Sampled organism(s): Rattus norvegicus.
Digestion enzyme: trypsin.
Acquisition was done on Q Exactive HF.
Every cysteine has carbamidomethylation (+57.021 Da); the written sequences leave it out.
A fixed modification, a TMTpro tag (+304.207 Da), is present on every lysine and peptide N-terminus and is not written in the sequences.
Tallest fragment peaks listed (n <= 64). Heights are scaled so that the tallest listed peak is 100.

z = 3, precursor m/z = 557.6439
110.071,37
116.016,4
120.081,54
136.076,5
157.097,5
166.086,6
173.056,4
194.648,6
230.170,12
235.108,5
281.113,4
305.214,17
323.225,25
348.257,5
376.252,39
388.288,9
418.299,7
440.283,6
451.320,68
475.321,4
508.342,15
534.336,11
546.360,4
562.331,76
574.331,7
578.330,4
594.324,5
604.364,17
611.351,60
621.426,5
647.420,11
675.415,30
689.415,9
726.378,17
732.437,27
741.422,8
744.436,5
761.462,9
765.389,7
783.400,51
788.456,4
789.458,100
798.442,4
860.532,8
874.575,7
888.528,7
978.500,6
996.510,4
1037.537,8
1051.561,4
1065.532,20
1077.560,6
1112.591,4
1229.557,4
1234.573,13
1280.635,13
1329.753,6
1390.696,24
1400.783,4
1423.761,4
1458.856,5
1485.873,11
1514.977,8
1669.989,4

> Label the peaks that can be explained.
m/z 451.320: y1
m/z 611.351: y2
m/z 726.378: y3
m/z 783.400: y4
m/z 996.510: y7
m/z 376.252: b1
m/z 562.331: b2
m/z 675.415: b3
m/z 732.437: b4
m/z 789.458: b5
m/z 888.528: b6
m/z 594.324: y2-NH3
m/z 765.389: y4-H2O
m/z 978.500: y7-H2O
m/z 348.257: a1
m/z 534.336: a2
m/z 647.420: a3
m/z 761.462: a5
m/z 860.532: a6
m/z 157.097: internal-GV
m/z 173.056: internal-GD
m/z 305.214: tag ion

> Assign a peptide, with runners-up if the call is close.
AWIGGVGDCK 99%

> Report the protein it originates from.
Branched-chain-amino-acid aminotransferase, mitochondrial (Bcat2, O35854), residues 221 to 230.

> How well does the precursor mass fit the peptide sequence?
The error is -0.5 ppm, given a calculated m/z of 557.6442.

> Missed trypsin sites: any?
No.